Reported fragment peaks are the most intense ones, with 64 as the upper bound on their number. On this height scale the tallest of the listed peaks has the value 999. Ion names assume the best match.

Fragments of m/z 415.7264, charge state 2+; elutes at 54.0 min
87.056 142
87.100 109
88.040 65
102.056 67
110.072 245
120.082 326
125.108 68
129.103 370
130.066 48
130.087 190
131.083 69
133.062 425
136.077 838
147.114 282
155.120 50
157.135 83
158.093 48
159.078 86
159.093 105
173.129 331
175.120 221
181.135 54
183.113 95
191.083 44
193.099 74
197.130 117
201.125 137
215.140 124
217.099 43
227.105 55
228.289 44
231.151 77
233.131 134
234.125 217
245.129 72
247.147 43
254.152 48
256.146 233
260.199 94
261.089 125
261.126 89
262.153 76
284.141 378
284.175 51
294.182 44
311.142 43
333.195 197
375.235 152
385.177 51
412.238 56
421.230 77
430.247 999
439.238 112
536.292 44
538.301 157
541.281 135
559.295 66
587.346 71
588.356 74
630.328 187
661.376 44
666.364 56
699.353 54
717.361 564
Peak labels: 147.114 is y1 +K | 333.195 is y2 +W | 430.247 is y3 +P | 559.295 is y4 +E | 630.328 is y5 +A | 717.361 is y6 +S | 201.125 is b2 +LS | 129.103 is y1-H2O | 130.087 is y1-NH3 | 412.238 is y3-H2O | 541.281 is y4-H2O | 699.353 is y6-H2O | 183.113 is b2-H2O | 254.152 is b3-H2O | 173.129 is a2 | 385.177 is int. SAEP | 102.056 is Imm-E | 159.093 is Imm-W
Ranking:
* LSAEPWK | 0.99
Calculated mass: 829.4334 Da
Explained intensity: 40%
Protein match: Presequence protease, mitochondrial (A0A8R2AIX7)
Location: 757-763
Species: Bombyx mori
Measured neutral mass: 829.438 Da
Order taken from the database: none

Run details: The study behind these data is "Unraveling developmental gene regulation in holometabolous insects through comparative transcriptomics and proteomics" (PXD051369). The origin of the sample is Bombyx mori. Conditions of this sample: material: whole animal; time: egg, freshly laid (white); stage: egg. Cleavage enzyme: trypsin. Fragmentation was carried out by HCD, with Orbitrap Exploris 480 as the instrument.